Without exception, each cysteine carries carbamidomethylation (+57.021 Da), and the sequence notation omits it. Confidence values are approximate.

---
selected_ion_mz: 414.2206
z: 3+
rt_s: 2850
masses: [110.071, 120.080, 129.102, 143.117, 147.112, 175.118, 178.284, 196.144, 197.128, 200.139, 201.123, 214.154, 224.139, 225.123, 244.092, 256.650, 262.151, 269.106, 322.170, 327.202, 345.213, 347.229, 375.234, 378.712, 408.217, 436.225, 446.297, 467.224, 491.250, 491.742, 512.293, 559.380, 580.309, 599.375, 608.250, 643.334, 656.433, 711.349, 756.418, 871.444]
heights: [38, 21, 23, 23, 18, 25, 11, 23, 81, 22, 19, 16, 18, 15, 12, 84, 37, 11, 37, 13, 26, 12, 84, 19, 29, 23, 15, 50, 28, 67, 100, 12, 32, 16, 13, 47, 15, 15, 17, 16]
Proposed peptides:
1. QLQDLMHISR (almost certain, 99%)
PTMs: none
Formula: C52H89N17O16S
Calculated mass: 1239.6394 Da
Share of listed intensity explained: 71%
Bonds covered: 7 of 9
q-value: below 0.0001
Protein: Isoform SH-iPLA2 of 85/88 kDa calcium-independent phospholipase A2 (PLA2G6, O60733-2)
Protein's organism: Homo sapiens
Stretches of unproven order: Q1-Q3
Annotated peaks: [(110.071, "Imm-H"), (175.118, "y1"), (201.123, "int IS"), (214.154, "a2"), (224.139, "b2-18"), (225.123, "b2-17"), (244.092, "int QD"), (256.650, "y4^2+"), (262.151, "y2"), (269.106, "int MH"), (322.170, "y5^2+"), (375.234, "y3"), (378.712, "y6^2+"), (408.217, "prec-18^3+"), (436.225, "y7^2+"), (467.224, "b4-18"), (491.250, "y8-18^2+"), (491.742, "y8-17^2+"), (512.293, "y4"), (580.309, "b5-18"), (643.334, "y5"), (711.349, "b6-18"), (756.418, "y6"), (871.444, "y7")]

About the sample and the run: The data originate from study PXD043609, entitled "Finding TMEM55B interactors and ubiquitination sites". The sample is from Homo sapiens. Sample details: strain: U2OS; material: cells; genotype: overexpression of TMEM55B-GFP; extract: GFP immunoprecipitation, gel bands. Digested with trypsin. These are HCD spectra acquired on Orbitrap Fusion Lumos.